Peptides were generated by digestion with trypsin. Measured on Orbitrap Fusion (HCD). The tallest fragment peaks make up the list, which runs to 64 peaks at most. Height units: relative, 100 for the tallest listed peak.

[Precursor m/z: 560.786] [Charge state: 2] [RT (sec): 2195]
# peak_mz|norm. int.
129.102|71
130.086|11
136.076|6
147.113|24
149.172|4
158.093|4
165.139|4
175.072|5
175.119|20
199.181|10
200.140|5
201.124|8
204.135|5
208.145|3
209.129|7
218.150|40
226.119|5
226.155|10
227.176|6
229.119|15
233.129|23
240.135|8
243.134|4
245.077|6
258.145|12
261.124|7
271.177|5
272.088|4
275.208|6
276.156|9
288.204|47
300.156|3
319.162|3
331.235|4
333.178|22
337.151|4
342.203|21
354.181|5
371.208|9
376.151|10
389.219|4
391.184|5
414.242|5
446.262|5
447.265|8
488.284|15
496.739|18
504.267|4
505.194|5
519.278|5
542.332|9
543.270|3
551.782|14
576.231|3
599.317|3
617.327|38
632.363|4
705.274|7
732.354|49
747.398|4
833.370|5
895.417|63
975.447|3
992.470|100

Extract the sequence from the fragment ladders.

Since the precursor at m/z 560.786 has charge 2+, its neutral mass is 1119.557 Da.

Start at 19.018 (water plus a proton) and follow the y series from the C-terminus:
y1 175.119: +156.101 = R
y2 288.204: +113.085 = L/I
y4 488.284: +200.080 = a gap (could be A + E, in either order)
y5 617.327: +129.043 = E
y6 732.354: +115.027 = D
y7 895.417: +163.063 = Y
y8 992.470: +97.053 = P
Last y ion to whole peptide (MH+): 128.09 = K

b series, N-terminal end first, starting from the mass of a proton (1.007):
b2 226.155: +225.148 = a gap (could be K + P, in either order)
b3 389.219: +163.064 = Y
b(n) 833.370: +444.151 = a gap of unknown composition
From the last b ion to the whole peptide (MH+ - H2O): 269.18 = a gap (could be L/I + R, in either order)

From these steps alone: KPYDE[200.080]LR. Any L could be I.

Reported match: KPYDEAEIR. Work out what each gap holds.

200.080 Da is AE, whose residues add up to 200.080.
Total: 1119.556 Da calculated, 1119.557 Da from the precursor.

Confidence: 0.99
Peak labels:
ion	m/z
immonium Y	136.076
y1-NH3	158.093
y1	175.119
b2-H2O	208.145
b2-NH3	209.129
b2	226.155
internal PY-CO	233.129
internal EI	243.134
internal DE	245.077
internal PY	261.124
y2-NH3	271.177
y2	288.204
b3-H2O	371.208
internal PYD	376.151
b3	389.219
y4	488.284
y8(2+)	496.739
internal PYDE	505.194
precursor-H2O(2+)	551.782
internal PYDEA	576.231
y5-H2O	599.317
y5	617.327
internal PYDEAE	705.274
y6	732.354
b7	833.370
y7	895.417
y8-NH3	975.447
y8	992.470